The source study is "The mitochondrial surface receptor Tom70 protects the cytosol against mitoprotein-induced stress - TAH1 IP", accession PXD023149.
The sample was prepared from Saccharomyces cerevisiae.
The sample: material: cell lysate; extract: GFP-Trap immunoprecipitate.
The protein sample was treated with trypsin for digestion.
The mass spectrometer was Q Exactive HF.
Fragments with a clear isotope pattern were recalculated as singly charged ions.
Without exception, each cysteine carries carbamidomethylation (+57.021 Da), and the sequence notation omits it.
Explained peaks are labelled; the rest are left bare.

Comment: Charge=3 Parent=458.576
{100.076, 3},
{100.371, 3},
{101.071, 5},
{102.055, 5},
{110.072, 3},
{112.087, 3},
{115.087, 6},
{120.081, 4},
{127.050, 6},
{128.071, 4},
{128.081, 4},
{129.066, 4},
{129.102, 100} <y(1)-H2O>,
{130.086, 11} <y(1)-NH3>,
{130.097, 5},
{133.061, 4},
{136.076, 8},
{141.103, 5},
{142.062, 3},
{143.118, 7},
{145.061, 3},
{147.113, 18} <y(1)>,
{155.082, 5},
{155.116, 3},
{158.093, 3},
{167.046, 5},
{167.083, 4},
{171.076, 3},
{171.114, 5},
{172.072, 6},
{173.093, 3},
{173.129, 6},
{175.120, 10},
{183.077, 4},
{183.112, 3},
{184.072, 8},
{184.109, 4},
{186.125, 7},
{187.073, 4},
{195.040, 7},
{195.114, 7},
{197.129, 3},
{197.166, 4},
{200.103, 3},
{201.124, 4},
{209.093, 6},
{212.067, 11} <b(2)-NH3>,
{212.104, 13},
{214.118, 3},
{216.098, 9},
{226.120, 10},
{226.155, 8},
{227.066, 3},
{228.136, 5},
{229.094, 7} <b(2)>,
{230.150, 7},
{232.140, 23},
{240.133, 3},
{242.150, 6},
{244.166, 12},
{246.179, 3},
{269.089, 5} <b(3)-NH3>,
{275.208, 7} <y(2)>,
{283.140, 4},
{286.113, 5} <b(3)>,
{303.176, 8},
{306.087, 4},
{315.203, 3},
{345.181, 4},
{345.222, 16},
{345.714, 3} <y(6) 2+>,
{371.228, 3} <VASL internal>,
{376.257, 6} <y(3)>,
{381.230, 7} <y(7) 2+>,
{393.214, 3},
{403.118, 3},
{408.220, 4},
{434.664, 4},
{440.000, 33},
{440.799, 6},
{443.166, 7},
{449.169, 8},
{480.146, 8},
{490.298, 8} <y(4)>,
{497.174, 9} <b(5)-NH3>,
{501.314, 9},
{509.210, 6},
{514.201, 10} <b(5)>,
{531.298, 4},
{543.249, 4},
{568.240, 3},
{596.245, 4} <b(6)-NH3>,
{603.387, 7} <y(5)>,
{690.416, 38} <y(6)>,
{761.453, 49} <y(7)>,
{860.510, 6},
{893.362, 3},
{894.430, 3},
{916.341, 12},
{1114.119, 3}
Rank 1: NNGNNVASLNTKK
Conf.: very high, 99%
Chemical formula: C55H96N20O21
Calculated monoisotopic mass: 1372.7059 Da
Backbone bonds with an ion: 10 of 12
Protein's organism: Saccharomyces cerevisiae
Order not fixed by the main ion series: none